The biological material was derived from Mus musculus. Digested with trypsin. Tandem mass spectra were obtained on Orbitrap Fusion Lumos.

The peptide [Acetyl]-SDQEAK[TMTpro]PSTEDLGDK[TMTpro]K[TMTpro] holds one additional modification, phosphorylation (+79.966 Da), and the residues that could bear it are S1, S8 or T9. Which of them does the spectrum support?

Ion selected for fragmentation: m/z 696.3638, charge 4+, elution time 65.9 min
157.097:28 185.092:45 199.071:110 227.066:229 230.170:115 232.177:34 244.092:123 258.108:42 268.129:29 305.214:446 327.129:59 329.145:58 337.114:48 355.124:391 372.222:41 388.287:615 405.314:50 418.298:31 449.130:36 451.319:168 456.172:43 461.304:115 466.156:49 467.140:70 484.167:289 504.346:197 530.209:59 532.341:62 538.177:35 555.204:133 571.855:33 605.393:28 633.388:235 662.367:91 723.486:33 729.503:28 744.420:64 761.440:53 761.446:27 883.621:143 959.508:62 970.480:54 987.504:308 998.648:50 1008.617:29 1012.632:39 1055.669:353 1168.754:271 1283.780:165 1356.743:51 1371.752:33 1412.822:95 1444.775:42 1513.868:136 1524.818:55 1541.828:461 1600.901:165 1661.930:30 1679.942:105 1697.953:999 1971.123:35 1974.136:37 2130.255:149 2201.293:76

The observation of y9 at 1600.901, y10 at 1697.953 and y11 at 2130.255 is consistent with S1 and inconsistent with S8. y9 at 1600.901, y10 at 1697.953 and y11 at 2130.255 will fit S1 but will not fit T9. The site of modification is S1; the peptide is [Acetyl]-S[Phospho]DQEAK[TMTpro]PSTEDLGDK[TMTpro]K[TMTpro].

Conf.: secure, 99%
Fragment assignments: {"int PS-CO": 157.097, "int PS": 185.092, "b2-H3PO4": 227.066, "int DQ": 244.092, "int QE": 258.108, "cleaved tag": 305.214, "int QEA": 329.145, "b3-H3PO4": 355.124, "y1": 451.319, "b4-H3PO4": 484.167, "int AK[TMTpro]": 504.346, "int PSTED": 530.209, "b5-H3PO4": 555.204, "y6-H2O^2+": 633.388, "int QEAK[TMTpro]": 761.446, "y2": 883.621, "b6-H3PO4": 987.504, "y3": 998.648, "y4": 1055.669, "y5": 1168.754, "y6": 1283.780, "y7": 1412.822, "y8": 1513.868, "y9": 1600.901, "y10-H2O": 1679.942, "y10": 1697.953, "y11": 2130.255, "y12": 2201.293}